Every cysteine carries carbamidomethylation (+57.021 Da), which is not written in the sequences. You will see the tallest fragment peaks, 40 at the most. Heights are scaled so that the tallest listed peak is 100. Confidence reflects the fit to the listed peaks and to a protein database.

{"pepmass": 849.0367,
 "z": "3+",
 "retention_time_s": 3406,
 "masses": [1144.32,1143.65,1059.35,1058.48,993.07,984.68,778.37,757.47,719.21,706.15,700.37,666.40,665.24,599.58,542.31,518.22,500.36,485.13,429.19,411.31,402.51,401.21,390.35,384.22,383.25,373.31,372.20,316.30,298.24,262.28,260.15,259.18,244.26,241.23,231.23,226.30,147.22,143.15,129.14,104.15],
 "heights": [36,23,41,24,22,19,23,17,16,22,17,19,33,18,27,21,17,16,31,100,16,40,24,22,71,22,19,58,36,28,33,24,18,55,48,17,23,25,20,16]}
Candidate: EEGLMQSCNQMHASYLFQQDK via the M+1 peak (confidence 0.90)
Matched intensity: 65% | Bond coverage: 10 of 20 | Residues the ladder does not order: Q6-Y15
Marked peaks:
immonium M: 104.15
y_1-H2O: 129.14
y_1: 147.22
a_2: 231.23
b_2-H2O: 241.23
y_2-H2O: 244.26
b_2: 259.18
y_2: 262.28
b_3-H2O: 298.24
b_3: 316.30
y_3-H2O: 372.20
y_3-NH3: 373.31
y_3: 390.35
b_4-H2O: 411.31
b_4: 429.19
y_4-H2O: 500.36
y_4: 518.22
b_5-H2O: 542.31
y_5: 665.24
y_17 3+: 706.15
b_7-H2O: 757.47
y_6: 778.37
y_16 2+: 993.07
y_17 2+: 1058.48
y_19 2+: 1143.65

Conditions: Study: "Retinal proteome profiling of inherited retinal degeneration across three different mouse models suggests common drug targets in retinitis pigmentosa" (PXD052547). Organism(s): Mus musculus. The sample: material: retina; genotype: RhoP23H/WT heterozygous; health: retinitis pigmentosa model (autosomal dominant). Cleaved with trypsin. The spectra come from Orbitrap Fusion Lumos, and fragmentation was by HCD. Expect fragment mass errors of up to 0.5 m/z.